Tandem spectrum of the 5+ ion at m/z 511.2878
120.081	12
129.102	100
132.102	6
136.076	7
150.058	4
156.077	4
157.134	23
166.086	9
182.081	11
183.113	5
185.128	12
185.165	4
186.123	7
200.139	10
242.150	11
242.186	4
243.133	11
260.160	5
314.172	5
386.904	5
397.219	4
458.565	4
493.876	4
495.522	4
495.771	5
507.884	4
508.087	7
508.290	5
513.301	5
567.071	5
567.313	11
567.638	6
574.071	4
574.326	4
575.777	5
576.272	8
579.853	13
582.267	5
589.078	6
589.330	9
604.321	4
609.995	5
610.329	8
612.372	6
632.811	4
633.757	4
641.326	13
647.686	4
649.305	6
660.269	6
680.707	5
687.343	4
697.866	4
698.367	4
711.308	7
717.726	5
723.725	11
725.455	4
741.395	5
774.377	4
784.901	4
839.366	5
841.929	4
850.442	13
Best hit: AKALEVIKPAHILQEKEEQHQL
P(correct): 99%
Modified residues: none | Intensity explained: 38% | Backbone bonds with an ion: 11 of 21 | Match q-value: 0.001 | Species: Homo sapiens | Neutral mass: 2551.403 Da | Residues the ladder does not order: A1-K2, A3-L4, P9-H11, L13-Q19
Annotated peaks: 132.10 is y1 | 183.11 is b2-NH3 | 200.14 is b2 | 242.15 is y2-H2O | 243.13 is y2-NH3 | 260.16 is y2 | 314.17 is int(ALE) | 386.90 is b11+++ | 397.22 is y3 | 507.88 is precursor-NH3^5 | 508.09 is precursor-NH3^5 isotope | 508.29 is precursor-NH3^5 2nd isotope | 513.30 is b5 | 575.78 is y9-H2O++ | 576.27 is y9-NH3++ | 579.85 is b11++ | 610.00 is y15+++ | 610.33 is y15+++ isotope | 612.37 is b6 | 632.81 is y10-NH3++ | 641.33 is y10++ | 647.69 is y16+++ | 680.71 is y17+++ | 697.87 is y11++ | 698.37 is y11++ isotope | 723.73 is y18+++ | 725.46 is b7 | 841.93 is y14-NH3++ | 850.44 is y14++

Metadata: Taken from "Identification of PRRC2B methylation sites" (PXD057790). Organism: Homo sapiens. Experimental condition: strain: HEK 293T; extract: chymotrypsin digest. The protease here was chymotrypsin. The instrument in this experiment was Q Exactive; ions were fragmented by HCD.